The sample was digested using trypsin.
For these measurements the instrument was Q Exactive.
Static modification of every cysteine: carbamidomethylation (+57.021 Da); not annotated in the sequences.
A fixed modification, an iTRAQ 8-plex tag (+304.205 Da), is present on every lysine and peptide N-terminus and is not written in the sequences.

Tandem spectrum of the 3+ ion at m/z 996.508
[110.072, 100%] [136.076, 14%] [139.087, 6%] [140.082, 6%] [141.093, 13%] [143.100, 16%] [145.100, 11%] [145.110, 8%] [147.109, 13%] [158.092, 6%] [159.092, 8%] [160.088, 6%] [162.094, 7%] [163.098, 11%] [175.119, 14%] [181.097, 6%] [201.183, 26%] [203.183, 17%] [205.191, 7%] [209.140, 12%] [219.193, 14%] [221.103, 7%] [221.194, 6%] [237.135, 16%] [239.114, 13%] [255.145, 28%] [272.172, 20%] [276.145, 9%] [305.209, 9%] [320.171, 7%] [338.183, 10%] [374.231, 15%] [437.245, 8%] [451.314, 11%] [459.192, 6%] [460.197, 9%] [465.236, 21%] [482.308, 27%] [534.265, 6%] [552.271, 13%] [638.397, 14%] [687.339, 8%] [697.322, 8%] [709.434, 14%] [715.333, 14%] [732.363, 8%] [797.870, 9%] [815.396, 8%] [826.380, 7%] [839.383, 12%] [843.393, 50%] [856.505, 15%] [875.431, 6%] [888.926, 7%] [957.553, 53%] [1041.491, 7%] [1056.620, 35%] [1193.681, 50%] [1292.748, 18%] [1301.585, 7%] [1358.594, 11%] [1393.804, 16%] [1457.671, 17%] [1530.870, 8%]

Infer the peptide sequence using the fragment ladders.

The 3+ precursor ion, m/z 996.508, has neutral mass 2986.502 Da.

From the C-terminus, the y series, with water plus one proton (19.018) as its origin:
y1 175.119: +156.101 = R
y2 272.172: +97.053 = P
y4 482.308: +210.136 = tentatively L/I + P, order unknown
y 638.397: +156.089 = tentatively R, or G + V, order unknown
y 709.434: +71.037 = A
y 856.505: +147.071 = F
y 957.553: +101.048 = T
y 1056.620: +99.067 = V
y 1193.681: +137.061 = H
y 1292.748: +99.067 = V
y 1393.804: +101.056 = T
y 1530.870: +137.066 = H
Gap between the last y ion and the whole peptide (MH+): 1456.64 = a stretch that the mass alone does not identify

b series, read from the N-terminus, beginning at a proton (1.007):
b1 465.236: +464.229 = C(+57.02) with the terminal +304.21
b2 552.271: +87.035 = S
b3 715.333: +163.062 = Y
b4 843.393: +128.060 = Q
b6 1041.491: +198.098 = tentatively P + T, order unknown
b8 1301.585: +260.094 = tentatively E + M, order unknown
b9 1358.594: +57.009 = G
b10 1457.671: +99.077 = V

What the steps support is CSYQ[198.098][260.094]GVHTVHVTFA[156.089][210.136]PR; they leave the rest open.

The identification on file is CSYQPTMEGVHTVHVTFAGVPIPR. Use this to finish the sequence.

- PT: calculated 198.100, observed 198.098
- ME: calculated 260.083, observed 260.094
- GV: calculated 156.090, observed 156.089
- PI: calculated 210.137, observed 210.136
Whole peptide: calculated 2986.510 Da, measured 2986.502.

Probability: 99%
Peaks accounted for:
110.07 → immonium H
136.08 → immonium Y
158.09 → y1-NH3+
175.12 → y1+
209.14 → internal VH-CO
221.10 → internal HT-H2O
237.14 → internal VH
239.11 → internal HT
255.15 → y2-NH3+
272.17 → y2+
320.17 → internal VHT-H2O
338.18 → internal VHT
437.25 → a1+
459.19 → internal PTME
465.24 → b1+
482.31 → y4+
534.27 → b2-H2O+
552.27 → b2+
638.40 → y6+
687.34 → a3+
697.32 → b3-H2O+
709.43 → y7+
715.33 → b3+
797.87 → b11++
826.38 → b4-NH3+
839.38 → b12-H2O++
843.39 → b4+
856.51 → y8+
888.93 → b13-H2O++
957.55 → y9+
1041.49 → b6+
1056.62 → y10+
1193.68 → y11+
1292.75 → y12+
1301.59 → b8+
1358.59 → b9+
1393.80 → y13+
1457.67 → b10+
1530.87 → y14+